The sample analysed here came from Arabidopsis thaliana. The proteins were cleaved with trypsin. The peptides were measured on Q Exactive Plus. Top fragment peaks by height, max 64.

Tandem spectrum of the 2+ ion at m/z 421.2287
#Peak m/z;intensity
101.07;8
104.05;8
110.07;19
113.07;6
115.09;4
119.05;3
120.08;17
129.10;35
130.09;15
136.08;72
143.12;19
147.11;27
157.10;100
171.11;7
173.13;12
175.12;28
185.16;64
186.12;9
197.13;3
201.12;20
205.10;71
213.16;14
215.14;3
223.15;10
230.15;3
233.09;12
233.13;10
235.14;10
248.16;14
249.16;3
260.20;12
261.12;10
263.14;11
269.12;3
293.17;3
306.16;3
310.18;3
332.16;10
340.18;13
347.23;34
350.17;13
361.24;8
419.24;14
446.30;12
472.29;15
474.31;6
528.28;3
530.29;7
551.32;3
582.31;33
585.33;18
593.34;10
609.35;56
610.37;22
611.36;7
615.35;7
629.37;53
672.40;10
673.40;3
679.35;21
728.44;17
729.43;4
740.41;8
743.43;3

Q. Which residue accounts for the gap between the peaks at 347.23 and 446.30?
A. The difference is 99.07, which corresponds to valine (V), residue mass 99.07.

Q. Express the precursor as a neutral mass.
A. Neutral mass = 2 × (m/z − 1.00728) = 840.443 Da.

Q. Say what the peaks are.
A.
  147.11 y1
  260.20 y2
  347.23 y3
  446.30 y4
  609.35 y5
  740.41 y6
  233.09 b2
  129.10 y1-18
  130.09 y1-17
  215.14 y4-17^2+
  205.10 a2
  332.16 YVS-18 internal
  350.17 YVS internal
  104.05 Imm-M
  136.08 Imm-Y

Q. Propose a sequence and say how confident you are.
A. TMYVSLK
P(correct): 99%

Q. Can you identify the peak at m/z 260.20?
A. The peak at m/z 260.20 is the ion y2, which here means the last 2 residues (LK), charge 1+.